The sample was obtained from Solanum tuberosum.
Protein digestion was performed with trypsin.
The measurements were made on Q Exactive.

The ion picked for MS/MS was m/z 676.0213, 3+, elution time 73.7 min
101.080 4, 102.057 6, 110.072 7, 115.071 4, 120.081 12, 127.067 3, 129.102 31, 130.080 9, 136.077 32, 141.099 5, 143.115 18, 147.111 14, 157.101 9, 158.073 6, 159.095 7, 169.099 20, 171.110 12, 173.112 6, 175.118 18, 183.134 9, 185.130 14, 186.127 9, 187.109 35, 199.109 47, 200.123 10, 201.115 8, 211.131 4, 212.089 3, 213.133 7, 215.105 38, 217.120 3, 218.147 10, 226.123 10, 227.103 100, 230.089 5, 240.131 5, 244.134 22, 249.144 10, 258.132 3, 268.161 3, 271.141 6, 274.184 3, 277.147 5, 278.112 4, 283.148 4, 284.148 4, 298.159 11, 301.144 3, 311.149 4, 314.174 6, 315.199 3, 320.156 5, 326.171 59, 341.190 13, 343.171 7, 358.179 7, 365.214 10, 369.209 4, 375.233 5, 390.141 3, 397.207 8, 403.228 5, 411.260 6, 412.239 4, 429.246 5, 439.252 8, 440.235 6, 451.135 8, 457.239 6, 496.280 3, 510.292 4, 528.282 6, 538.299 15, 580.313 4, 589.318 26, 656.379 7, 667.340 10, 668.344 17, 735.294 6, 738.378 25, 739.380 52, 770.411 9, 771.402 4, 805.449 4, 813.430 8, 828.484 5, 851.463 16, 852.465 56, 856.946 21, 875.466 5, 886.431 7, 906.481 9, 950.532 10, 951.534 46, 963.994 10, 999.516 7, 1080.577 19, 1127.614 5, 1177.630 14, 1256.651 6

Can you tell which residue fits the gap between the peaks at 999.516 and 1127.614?
The difference is 128.098, which corresponds to lysine (K), residue mass 128.095.

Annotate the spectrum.
215.105 is b2+, 187.109 is a2+, 136.077 is Imm-Y, 129.102 is y1-H2O+, 856.946 is y15++, 147.111 is y1+, 120.081 is Imm-F, 365.214 is y3+, 218.147 is y2+, 963.994 is y17++, 770.411 is b8+, 906.481 is y16++, 813.430 is y14++, 656.379 is y5+, 886.431 is y7+, 999.516 is y8+, 1256.651 is y10+, 314.174 is b3+, 271.141 is int GVN, 528.282 is y4+, 102.057 is Imm-E, 1127.614 is y9+, 771.402 is y6+

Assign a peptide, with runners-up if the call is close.
VDVSGVNVEKIDDKYFAK
Match confidence: 0.99

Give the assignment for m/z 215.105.
That peak, m/z 215.105, is b2+: the first 2 residues (VD), charge 1+.

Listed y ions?
y1, y2, y3, y4, y5, y6, y7, y8, y9, y10, y14, y15, y16 and y17.